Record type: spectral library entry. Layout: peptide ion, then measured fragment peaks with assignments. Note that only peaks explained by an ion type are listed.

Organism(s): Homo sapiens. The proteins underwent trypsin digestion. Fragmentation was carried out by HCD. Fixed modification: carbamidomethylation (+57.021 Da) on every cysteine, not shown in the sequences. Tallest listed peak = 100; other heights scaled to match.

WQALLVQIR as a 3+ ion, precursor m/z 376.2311
157.134 | 1% int. AL-28; 158.093 | 3% y1-17; 159.092 | 12% immonium W; 175.120 | 15% y1; 185.130 | 2% int. AL; 200.104 | 2% int. QA
200.123 | 2% y3-17(2+); 208.635 | 2% y3(2+); 228.135 | 3% int. VQ; 249.656 | 2% y4-17(2+); 258.170 | 7% y4(2+); 271.177 | 2% y2-17
288.204 | 26% y2; 298.120 | 5% b2-17; 298.214 | 4% int. ALL; 313.188 | 6% int. QAL; 315.146 | 19% b2; 369.157 | 3% b3-17
386.184 | 30% b3; 398.251 | 7% y3-18; 399.237 | 20% y3-17; 416.263 | 100% y3; 426.274 | 5% int. QALL; 471.274 | 7% a4
482.242 | 5% b4-17; 498.306 | 5% y4-17; 499.268 | 29% b4; 515.332 | 42% y4; 584.358 | 8% a5; 595.326 | 6% b5-17
612.353 | 18% b5; 628.416 | 5% y5; 711.426 | 1% b6
Estimated probability: 99%

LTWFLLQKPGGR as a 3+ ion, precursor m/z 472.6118
120.081 | 48% immonium F; 159.092 | 68% immonium W; 175.119 | 47% y1; 187.144 | 65% a2; 193.611 | 6% y4(2+); 197.129 | 7% b2-18
199.181 | 31% int. LL-28; 215.139 | 45% b2; 227.175 | 7% int. LL; 233.165 | 24% int. FL-28; 260.139 | 19% int. TW-28; 261.161 | 10% int. FL
288.134 | 22% int. TW; 306.159 | 33% int. WF-28; 334.155 | 33% int. WF; 378.230 | 13% y7(2+); 386.214 | 100% y4; 434.770 | 44% y8(2+)
447.239 | 10% int. WFL; 508.305 | 79% y9(2+); 514.305 | 27% y5; 592.830 | 8% y10-17(2+); 601.348 | 49% y10(2+); 642.374 | 45% y6
651.870 | 31% y11(2+); 755.454 | 63% y7; 868.530 | 44% y8; 1015.594 | 29% y9
Estimated probability: 99%

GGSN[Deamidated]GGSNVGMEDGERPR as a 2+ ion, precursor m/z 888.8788
112.087 | 2% immonium R-17; 157.108 | 2% y1-18; 175.119 | 4% y1; 255.144 | 1% y2-17; 272.171 | 10% y2; 428.271 | 7% y3
500.172 | 1% b7-18; 523.736 | 1% y9(2+); 573.272 | 2% y10(2+); 597.303 | 6% y5-17; 614.335 | 37% y5; 630.292 | 2% y11(2+)
702.315 | 2% y13(2+); 711.352 | 1% y6-18; 712.336 | 3% y6-17; 713.279 | 2% b9-18; 714.265 | 3% b9-17; 721.823 | 5% y14-18(2+)
722.319 | 5% y14-17(2+); 729.364 | 4% y6; 730.829 | 100% y14(2+); 779.336 | 3% y15-18(2+); 779.835 | 5% y15-17(2+); 788.341 | 7% y15(2+)
831.857 | 2% y16(2+); 841.377 | 3% y7-17; 858.404 | 2% y7; 879.870 | 7% precursor-18(2+); 880.366 | 9% precursor-17(2+); 972.415 | 2% y8-17
1029.439 | 11% y9-17; 1046.464 | 4% y9; 1128.504 | 2% y10-17; 1163.423 | 4% b13; 1505.583 | 2% b16
Estimated probability: 99%